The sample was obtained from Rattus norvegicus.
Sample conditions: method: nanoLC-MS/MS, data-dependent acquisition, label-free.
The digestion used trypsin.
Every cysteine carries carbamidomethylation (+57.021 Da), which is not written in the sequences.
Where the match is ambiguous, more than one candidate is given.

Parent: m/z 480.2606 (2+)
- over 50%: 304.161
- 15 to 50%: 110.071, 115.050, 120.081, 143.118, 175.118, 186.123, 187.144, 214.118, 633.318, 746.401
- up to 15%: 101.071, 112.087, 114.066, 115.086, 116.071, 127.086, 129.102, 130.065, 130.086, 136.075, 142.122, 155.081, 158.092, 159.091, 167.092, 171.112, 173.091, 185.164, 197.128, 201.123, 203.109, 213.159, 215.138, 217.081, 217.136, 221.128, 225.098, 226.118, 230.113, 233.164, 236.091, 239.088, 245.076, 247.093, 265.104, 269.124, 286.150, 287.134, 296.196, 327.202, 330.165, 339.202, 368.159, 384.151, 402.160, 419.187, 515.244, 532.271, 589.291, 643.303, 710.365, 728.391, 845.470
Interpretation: (+43.01)-AVLTLDER
Certainty: fairly confident, 90%
Modifications: carbamylation on the N-terminus
Chemical formula: C40H70N12O15
Error: -1.8 ppm
Backbone bonds with an ion: 7 of 7
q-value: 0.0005
Protein: Alpha-1-antiproteinase (Serpina1, P17475)
Measured neutral mass: 958.507 Da
Order not fixed by the main ion series: none
Annotation: immonium R-NH3 112.087, b1 115.050, y1-NH3 158.092, y1 175.118, VL-CO internal 185.164, a2 186.123, LT-CO internal 187.144, LT-H2O internal 197.128, VL internal 213.159, b2 214.118, LT internal 215.138, DE-CO internal 217.081, DE internal 245.076, y2-H2O 286.150, y2-NH3 287.134, y2 304.161, b3 327.202, TLD internal 330.165, y3-NH3 402.160, y3 419.187, y4-NH3 515.244, y4 532.271, y5 633.318, y6-H2O 728.391, y6 746.401, y7 845.470